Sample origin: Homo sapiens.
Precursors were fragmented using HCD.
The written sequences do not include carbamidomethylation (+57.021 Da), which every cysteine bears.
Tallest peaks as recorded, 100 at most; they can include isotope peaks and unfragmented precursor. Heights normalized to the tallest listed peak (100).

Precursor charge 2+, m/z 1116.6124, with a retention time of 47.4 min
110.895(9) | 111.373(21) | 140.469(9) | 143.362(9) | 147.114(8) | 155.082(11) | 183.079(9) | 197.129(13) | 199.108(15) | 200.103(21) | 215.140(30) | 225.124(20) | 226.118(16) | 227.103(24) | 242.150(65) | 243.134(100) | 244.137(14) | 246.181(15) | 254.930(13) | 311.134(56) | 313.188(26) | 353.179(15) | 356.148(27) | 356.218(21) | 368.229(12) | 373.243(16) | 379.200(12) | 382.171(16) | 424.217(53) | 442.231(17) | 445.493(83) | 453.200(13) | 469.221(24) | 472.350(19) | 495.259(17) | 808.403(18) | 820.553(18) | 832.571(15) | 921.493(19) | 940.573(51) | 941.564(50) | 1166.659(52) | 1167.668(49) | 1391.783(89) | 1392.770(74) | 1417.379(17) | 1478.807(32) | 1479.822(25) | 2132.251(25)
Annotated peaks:
243.134	b2
1391.783	y12
1166.659	y10
940.573	y8
1167.668	y10+i
1478.807	y13
215.140	a2
356.148	internal EPE
313.188	internal LQA
1479.822	y13+i
356.218	b3
225.124	b2-H2O
472.350	y4
442.231	internal ELQA
246.181	y2
244.137	b2+i
453.200	internal PEPE
147.114	y1
Match: LELQAQASPQPEPEELLIVK
Reliability: 90%
Modifications: none
Error: +2.4 ppm
Bonds covered: 9 of 19
From protein: Zinc finger and SCAN domain-containing protein 20 (ZSCAN20, P17040)
Residues: 5-24
Taxon: Homo sapiens
Neutral mass: 2231.210 Da
Stretches of unproven order: L1-E2, Q4-A7, P9-Q10, P11-E12, P13-L16